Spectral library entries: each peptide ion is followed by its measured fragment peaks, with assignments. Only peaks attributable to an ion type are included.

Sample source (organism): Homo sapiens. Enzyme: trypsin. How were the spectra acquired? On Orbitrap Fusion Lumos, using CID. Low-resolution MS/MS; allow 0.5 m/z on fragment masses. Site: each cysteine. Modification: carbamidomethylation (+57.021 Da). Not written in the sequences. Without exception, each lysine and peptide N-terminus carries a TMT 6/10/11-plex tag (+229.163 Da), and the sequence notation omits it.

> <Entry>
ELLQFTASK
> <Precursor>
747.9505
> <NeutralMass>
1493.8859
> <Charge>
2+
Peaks
331.28 Th, 210 <a1>
359.28 Th, 484 <b1>
376.34 Th, 324 <y1>
444.28 Th, 113 <a2>
463.35 Th, 382 <y2>
472.35 Th, 689 <b2>
473.31 Th, 66 <b2 M+1>
534.40 Th, 420 <y3>
557.51 Th, 121 <a3>
585.45 Th, 738 <b3>
635.49 Th, 655 <y4>
713.54 Th, 1000 <b4>
739.18 Th, 814 <parent-H2O++>
782.60 Th, 874 <y5>
783.44 Th, 58 <y5 M+1>
832.54 Th, 111 <a5>
860.56 Th, 488 <b5>
892.60 Th, 104 <y6-H2O>
893.59 Th, 268 <y6-NH3>
910.61 Th, 770 <y6>
911.46 Th, 91 <y6 M+1>
943.67 Th, 57 <b6-H2O>
961.70 Th, 328 <b6>
1014.62 Th, 91 <b7-H2O>
1023.69 Th, 773 <y7>
1024.88 Th, 64 <y7 M+1>
1032.67 Th, 208 <b7>
1101.73 Th, 60 <b8-H2O>
1119.73 Th, 193 <b8>
1136.75 Th, 609 <y8>
1137.71 Th, 70 <y8 M+1>
Match probability: 0.99